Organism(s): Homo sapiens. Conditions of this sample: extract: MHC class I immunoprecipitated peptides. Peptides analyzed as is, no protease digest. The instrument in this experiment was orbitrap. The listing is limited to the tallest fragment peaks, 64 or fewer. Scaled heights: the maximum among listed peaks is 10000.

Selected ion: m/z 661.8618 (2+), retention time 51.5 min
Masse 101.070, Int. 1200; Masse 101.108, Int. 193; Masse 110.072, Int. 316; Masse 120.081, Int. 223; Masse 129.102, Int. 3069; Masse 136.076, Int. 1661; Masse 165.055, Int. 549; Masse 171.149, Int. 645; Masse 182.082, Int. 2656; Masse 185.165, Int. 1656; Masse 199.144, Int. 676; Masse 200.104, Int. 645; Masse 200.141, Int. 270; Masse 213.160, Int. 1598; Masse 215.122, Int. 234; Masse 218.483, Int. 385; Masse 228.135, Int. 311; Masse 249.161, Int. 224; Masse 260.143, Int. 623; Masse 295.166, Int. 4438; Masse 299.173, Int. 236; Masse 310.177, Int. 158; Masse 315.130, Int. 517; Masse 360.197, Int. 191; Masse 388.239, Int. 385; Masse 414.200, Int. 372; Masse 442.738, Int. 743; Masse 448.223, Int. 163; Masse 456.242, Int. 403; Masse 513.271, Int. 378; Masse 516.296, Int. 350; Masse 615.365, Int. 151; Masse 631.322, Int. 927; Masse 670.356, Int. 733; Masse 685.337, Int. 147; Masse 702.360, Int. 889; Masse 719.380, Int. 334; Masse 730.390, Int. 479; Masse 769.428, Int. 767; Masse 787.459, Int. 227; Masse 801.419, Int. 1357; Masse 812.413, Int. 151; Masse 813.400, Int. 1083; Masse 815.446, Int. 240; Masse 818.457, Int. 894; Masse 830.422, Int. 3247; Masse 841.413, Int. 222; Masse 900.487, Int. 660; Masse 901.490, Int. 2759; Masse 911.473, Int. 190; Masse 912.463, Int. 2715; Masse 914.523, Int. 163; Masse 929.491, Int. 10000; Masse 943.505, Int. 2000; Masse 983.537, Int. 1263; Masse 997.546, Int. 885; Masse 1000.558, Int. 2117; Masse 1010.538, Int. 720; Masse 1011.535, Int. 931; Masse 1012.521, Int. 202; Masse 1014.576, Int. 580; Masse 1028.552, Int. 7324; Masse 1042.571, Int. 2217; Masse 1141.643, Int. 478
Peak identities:
101.070,immonium Q
101.108,a_1
136.076,immonium Y
171.149,internal VV-CO
182.082,y_1
185.165,internal VL-CO
199.144,internal VV
200.104,internal AQ
200.141,internal QV-CO
213.160,internal VL
228.135,internal QV
260.143,b_2
295.166,y_2
299.173,internal AQV
315.130,internal QDA
388.239,b_3
414.200,internal DAQV
456.242,b_8-H2O 2+
516.296,b_4
631.322,b_5
685.337,b_6-NH3
702.360,b_6
812.413,b_7-H2O
813.400,b_7-NH3
830.422,b_7
901.490,a_8
911.473,b_8-H2O
912.463,b_8-NH3
929.491,b_8
1000.558,a_9
1011.535,b_9-NH3
1028.552,b_9
1141.643,b_10
ID: KMKQDAQVVLY
Estimated confidence: high, 99%
Mods: none
Chemical formula: C59H99N15O17S
Precursor mass error: +2.0 ppm
Explained intensity: 71%
Protein match: DNA-dependent protein kinase catalytic subunit (PRKDC, P78527)
Protein's organism: Homo sapiens
Measured neutral mass: 1321.709 Da